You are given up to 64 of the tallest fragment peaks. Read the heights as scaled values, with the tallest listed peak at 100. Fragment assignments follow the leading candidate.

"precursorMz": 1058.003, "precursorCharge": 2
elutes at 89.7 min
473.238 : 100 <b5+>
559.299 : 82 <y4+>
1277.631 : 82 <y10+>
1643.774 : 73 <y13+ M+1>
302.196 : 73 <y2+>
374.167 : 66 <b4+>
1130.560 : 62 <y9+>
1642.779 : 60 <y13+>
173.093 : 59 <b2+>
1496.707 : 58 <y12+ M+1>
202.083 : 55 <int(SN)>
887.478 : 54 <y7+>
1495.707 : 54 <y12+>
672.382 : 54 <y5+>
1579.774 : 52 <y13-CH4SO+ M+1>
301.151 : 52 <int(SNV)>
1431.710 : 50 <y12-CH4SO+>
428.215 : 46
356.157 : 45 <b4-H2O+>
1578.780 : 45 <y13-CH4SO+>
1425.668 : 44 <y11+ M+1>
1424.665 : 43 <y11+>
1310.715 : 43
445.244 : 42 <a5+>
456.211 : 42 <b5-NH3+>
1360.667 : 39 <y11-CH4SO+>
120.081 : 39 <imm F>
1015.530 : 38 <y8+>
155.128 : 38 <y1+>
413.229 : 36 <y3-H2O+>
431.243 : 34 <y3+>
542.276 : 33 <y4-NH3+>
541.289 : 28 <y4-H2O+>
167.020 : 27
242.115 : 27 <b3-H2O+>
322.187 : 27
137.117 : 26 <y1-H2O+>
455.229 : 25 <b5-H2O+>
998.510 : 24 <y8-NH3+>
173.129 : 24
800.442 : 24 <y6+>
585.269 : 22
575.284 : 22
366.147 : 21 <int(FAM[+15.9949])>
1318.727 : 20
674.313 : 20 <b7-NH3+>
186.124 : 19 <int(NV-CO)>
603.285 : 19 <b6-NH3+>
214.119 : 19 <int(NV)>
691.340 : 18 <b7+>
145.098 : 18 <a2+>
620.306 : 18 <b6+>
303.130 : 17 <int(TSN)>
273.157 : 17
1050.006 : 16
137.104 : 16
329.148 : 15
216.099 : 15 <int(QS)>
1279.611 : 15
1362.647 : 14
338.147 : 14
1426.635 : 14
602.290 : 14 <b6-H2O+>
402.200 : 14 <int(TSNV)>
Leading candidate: ATSNVFAM[+15.9949]FDQSQIQEFK[+8.0142] (very strong)
Mods: oxidation on M8 and a heavy SILAC label on K18
Precursor neutral mass: 2113.991 Da

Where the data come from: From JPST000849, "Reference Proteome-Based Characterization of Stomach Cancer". Taxon: Homo sapiens. Gastric cancer cell lysates mixed with a heavy SILAC-labelled reference proteome, digested, peptides fractionated, and fractions analysed by LC-MS/MS on a Q Exactive. Recorded for this sample: strain: SNU-16; material: cells; health: stomach cancer; fraction: fraction 6. The sample was digested using trypsin. Tandem mass spectra were obtained on Q Exactive by means of HCD fragmentation.